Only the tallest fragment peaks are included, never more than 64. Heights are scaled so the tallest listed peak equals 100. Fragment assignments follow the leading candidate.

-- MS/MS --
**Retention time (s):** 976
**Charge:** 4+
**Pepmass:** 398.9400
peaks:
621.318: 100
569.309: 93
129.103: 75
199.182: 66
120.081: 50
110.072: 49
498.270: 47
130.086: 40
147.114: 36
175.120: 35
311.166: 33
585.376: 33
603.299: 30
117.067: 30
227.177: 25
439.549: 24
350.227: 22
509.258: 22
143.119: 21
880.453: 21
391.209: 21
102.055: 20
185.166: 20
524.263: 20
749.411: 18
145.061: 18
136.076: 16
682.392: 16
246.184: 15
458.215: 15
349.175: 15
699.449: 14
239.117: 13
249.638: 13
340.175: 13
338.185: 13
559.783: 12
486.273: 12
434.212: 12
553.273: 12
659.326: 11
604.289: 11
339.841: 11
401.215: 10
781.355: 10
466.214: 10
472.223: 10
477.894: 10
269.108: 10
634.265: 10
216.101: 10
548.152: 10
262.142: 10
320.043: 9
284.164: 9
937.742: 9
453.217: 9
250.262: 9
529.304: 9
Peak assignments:
m/z 175.12: y1+
m/z 338.19: y2+
m/z 524.26: y3+
m/z 621.32: y4+
m/z 749.41: y5+
m/z 880.45: y6+
m/z 509.26: y7++
m/z 339.84: y7+++
m/z 559.78: y8++
m/z 603.30: y9++
m/z 145.06: b2+
m/z 604.29: y4-NH3+
m/z 117.07: a2+
m/z 102.06: imm. E
m/z 110.07: imm. H
m/z 136.08: imm. Y
m/z 340.18: y7+++ isotope
Proposed sequence: GSNESTHMKPWYR, almost certain
Cleavages seen: 10 of 12 | Observed mass: 1591.731 Da

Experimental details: The sample was sourced from Saccharomyces cerevisiae. Experimental condition: material: mitochondria; genotype: fmp40 deletion; method: Orbitrap Exploris 480, DDA positive mode. Cleaved with trypsin. Spectra were acquired by HCD fragmentation.